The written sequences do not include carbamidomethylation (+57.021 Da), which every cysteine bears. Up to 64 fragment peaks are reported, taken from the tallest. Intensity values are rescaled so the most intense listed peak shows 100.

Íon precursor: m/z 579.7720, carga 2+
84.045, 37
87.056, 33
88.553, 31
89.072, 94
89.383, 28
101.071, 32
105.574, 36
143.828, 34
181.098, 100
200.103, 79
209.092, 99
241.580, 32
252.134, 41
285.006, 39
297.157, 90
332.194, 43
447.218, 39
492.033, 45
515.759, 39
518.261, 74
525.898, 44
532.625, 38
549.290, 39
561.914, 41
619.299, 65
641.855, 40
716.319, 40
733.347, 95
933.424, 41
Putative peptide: EPAQNTADNAK, probability 99%
Elemental formula: C46H75N15O20; Calculated mass: 1157.5313 Da; Intensity explained: 44%; Bond coverage: 5 of 10; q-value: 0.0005; Precursor neutral mass: 1157.529 Da
Fragment annotation: 84.05 [immonium E-H2O]; 87.06 [immonium N]; 101.07 [immonium Q]; 209.09 [b2-H2O]; 297.16 [internal PAQ]; 332.19 [y3]; 447.22 [y4]; 518.26 [y5]; 619.30 [y6]; 716.32 [y7-NH3]; 733.35 [y7]

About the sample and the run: The protease used was trypsin. Fragmentation = HCD.